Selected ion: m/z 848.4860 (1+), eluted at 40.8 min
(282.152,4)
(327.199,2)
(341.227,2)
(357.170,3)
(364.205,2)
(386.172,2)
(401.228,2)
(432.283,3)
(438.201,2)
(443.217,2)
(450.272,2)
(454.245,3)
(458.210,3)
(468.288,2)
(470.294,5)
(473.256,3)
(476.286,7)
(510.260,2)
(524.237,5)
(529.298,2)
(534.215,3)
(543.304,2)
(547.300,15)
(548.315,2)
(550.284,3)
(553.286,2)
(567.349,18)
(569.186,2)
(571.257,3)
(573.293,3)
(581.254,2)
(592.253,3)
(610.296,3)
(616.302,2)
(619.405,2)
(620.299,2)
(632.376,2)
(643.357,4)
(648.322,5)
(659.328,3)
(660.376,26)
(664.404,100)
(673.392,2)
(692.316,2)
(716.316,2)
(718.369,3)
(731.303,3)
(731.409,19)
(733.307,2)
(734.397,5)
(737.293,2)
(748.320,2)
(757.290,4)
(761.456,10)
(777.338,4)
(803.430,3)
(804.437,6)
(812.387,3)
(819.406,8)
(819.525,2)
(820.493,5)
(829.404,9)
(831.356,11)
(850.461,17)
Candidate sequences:
- SPPPPAIAV	confident
Mods: none; Molecular formula: C40H65N9O11; Error: -1.9 ppm; Bond coverage: 7 of 8; Source protein: Probable E3 ubiquitin-protein ligase HERC1 (HERC1, Q15751); Location: 2747-2755; Residues the ladder does not order: P5-A6
Assignments: 282.152 is b3; 450.272 is int(PPAIA); 470.294 is y5; 476.286 is int(PPPAI); 547.300 is b6; 567.349 is y6; 632.376 is a7; 660.376 is b7; 664.404 is y7; 731.409 is b8; 761.456 is y8

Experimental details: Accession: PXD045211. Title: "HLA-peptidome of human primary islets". Species sampled: Homo sapiens. The study asks how interferon-alpha changes the HLA class I peptide repertoire presented by pancreatic beta cells, relevant to type 1 diabetes. This dataset holds the validation arm: HLA-I-bound peptides eluted from untreated primary human islet preparations from two non-diabetic donors, each injected twice. Enzyme: none (no digestion step). The measurements were made on timsTOF SCP.